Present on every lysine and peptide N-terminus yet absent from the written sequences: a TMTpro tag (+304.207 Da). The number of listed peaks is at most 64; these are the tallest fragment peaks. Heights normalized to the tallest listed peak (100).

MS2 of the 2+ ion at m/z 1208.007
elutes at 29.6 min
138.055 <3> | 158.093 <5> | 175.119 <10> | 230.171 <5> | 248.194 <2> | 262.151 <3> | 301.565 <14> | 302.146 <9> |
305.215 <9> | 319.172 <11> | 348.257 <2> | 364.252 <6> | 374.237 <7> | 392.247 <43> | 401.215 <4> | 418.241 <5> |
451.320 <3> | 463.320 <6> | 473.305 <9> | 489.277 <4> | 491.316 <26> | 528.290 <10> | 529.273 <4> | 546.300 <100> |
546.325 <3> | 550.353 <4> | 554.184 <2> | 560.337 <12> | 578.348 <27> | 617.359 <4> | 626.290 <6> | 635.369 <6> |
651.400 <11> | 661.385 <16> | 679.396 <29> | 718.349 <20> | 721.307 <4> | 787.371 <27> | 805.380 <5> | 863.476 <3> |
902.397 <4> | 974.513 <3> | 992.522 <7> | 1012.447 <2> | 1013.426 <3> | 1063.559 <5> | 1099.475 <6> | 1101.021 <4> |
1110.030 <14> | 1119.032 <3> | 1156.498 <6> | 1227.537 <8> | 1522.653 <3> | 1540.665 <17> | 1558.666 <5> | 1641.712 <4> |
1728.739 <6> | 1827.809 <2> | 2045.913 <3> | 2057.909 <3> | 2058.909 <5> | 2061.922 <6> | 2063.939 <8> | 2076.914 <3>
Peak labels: 175.119: y(1), 262.151: y(2), 319.172: y(3), 418.241: y(4), 489.277: y(5), 546.300: y(6), 718.349: y(8), 392.247: b(1), 491.316: b(2), 578.348: b(3), 679.396: b(4), 863.476: b(6), 992.522: b(7), 1063.559: b(8), 158.093: y(1)-NH3, 302.146: y(3)-NH3, 401.215: y(4)-NH3, 528.290: y(6)-H2O, 529.273: y(6)-NH3, 787.371: y(9)-H3PO4, 902.397: y(10)-H3PO4, 473.305: b(2)-H2O, 560.337: b(3)-H2O, 661.385: b(4)-H2O, 974.513: b(7)-H2O, 364.252: a(1), 463.320: a(2), 550.353: a(3), 651.400: a(4), 305.215: intact tag
Likeliest peptide: SVSTPSEAGS(ph)QDS(ph)GDGAVGSR
Match probability: 0.99
Modifications: phosphorylation on S10 and phosphorylation on S13 | Formula: C83[13C]7H150N26[15N]2O45P2 | Cleavages seen: 14 of 20 | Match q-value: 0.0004 | Order taken from the database: P5-S6, G9-S13, G14-D15

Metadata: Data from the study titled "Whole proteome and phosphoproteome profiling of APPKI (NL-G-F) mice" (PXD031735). The sample is from Mus musculus. Sample details: material: brain. Digestion was done with trypsin. Acquired on Q Exactive HF with HCD.